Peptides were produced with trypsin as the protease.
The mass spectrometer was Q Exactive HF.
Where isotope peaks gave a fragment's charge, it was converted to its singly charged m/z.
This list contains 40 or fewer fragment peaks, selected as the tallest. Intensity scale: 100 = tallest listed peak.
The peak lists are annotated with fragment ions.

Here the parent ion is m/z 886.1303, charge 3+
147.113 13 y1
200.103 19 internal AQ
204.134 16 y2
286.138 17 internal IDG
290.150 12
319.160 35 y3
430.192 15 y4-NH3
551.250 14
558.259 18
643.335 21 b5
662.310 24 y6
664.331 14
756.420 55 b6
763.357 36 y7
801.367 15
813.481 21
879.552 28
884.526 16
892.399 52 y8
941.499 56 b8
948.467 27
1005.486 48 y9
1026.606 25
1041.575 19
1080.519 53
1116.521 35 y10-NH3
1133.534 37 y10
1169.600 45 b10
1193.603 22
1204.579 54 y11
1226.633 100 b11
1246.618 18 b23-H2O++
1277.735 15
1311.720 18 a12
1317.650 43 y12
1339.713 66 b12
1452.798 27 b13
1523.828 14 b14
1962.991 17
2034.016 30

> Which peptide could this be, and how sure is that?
{"RVQQMIGQIDGLIAQLETSQQN[+0.9840]GK": "firm"}

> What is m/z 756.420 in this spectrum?
Identity of m/z 756.420: b6 - the first 6 residues (RVQQMI), charge 1+.

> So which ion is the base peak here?
The ion b11 accounts for m/z 1226.633: the first 11 residues (RVQQMIGQIDG), charge 1+.

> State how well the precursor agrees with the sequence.
The mass error is +1.5 ppm, as the calculated m/z is 886.1289.

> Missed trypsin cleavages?
It contains 1, located after R1.